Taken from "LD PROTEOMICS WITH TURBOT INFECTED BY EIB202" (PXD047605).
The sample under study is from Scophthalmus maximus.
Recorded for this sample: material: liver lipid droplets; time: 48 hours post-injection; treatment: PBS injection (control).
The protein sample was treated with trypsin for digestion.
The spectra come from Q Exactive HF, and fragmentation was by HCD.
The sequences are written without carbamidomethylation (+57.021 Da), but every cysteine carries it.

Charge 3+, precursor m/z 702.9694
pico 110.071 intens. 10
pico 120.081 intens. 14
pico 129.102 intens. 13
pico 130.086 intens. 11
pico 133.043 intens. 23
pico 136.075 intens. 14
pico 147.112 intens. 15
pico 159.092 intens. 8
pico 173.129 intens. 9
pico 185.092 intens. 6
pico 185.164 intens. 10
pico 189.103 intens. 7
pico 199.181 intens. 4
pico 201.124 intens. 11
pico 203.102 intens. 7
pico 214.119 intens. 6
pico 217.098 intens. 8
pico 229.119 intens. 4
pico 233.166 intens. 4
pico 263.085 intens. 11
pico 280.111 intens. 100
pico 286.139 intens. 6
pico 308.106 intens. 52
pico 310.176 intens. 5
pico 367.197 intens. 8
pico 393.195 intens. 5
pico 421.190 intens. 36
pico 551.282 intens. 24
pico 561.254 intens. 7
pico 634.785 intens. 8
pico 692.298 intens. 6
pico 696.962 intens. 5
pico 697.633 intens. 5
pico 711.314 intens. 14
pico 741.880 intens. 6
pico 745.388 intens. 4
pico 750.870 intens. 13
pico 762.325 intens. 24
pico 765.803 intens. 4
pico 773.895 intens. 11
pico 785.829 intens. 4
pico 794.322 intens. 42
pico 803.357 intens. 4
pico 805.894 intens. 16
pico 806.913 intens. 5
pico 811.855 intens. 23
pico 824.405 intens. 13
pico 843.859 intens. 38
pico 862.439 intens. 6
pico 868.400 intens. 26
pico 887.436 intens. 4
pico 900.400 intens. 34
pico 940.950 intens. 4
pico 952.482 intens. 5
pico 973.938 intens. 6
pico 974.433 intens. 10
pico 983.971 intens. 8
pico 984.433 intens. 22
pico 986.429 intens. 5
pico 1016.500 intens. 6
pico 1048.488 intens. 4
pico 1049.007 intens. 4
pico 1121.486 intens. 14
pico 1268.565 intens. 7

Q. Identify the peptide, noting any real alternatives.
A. CFLVGM[+15.9949]DFHCLCPSGYK [99%]

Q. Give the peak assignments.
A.
147.112  y1
310.176  y2
367.197  y3
551.282  y5
711.314  y6
824.405  y7
984.433  y8
1121.486  y9
561.254  y9^2
1268.565  y10
634.785  y10^2
692.298  y11^2
765.803  y12^2
794.322  y13^2
843.859  y14^2
900.400  y15^2
973.938  y16^2
308.106  b2
421.190  b3
986.429  b8
129.102  y1-H2O
130.086  y1-NH3
762.325  y13-CH4SO^2
811.855  y14-CH4SO^2
868.400  y15-CH4SO^2
133.043  a1
280.111  a2
393.195  a3
696.962  p-H2O^3
185.092  internal PS
110.071  H immonium
120.081  F immonium
136.075  Y immonium
974.433  y16^2 M+1

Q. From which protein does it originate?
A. trypsin (A0A8D3AIM7), residues 133 to 149 (other genes whose proteins hold it: 2).

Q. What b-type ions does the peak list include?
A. b2, b3 and b8.

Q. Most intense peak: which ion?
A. The peak at m/z 280.111 comes from a2, that is, the first 2 residues (CF), charge 1+, minus CO.